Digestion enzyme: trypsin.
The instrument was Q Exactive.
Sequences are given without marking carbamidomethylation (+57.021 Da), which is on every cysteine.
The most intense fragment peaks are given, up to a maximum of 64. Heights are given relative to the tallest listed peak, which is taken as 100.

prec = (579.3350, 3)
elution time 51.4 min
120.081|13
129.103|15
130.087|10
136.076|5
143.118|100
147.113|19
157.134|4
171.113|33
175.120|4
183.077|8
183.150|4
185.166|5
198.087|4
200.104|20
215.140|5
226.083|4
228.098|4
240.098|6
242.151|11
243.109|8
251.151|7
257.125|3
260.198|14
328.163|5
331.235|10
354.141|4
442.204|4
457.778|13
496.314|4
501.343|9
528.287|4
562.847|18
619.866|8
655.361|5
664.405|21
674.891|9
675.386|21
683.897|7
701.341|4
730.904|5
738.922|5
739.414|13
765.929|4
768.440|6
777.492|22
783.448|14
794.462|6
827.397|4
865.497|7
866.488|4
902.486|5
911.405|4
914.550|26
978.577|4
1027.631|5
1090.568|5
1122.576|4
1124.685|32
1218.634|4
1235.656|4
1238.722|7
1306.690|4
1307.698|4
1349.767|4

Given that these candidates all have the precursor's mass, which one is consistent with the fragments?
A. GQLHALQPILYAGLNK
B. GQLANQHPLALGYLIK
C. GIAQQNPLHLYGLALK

Final answer: C, GIAQQNPLHLYGLALK. b and y ions matched: 1 for A, 6 for B and 18 for C.

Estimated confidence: 0.99
Fragment annotation:
143.118	a2
171.113	b2
1124.685	y10
914.550	y8
777.492	y7
664.405	y6
675.386	y12-NH3++
200.104	internal AQ
147.113	y1
562.847	y10++
129.103	y1-H2O
783.448	y14++
260.198	y2
739.414	y13-NH3++
457.778	y8++
242.151	b3
130.087	y1-NH3
331.235	y3
501.343	y5
619.866	y11++
243.109	internal QN
1238.722	y11
251.151	internal LH
683.897	y12++
328.163	internal AQQ
1027.631	y9
136.076	Y immonium
1218.634	b11-NH3
528.287	b10-NH3++
442.204	internal AQQN
1349.767	y12-NH3
1235.656	b11
257.125	internal QQ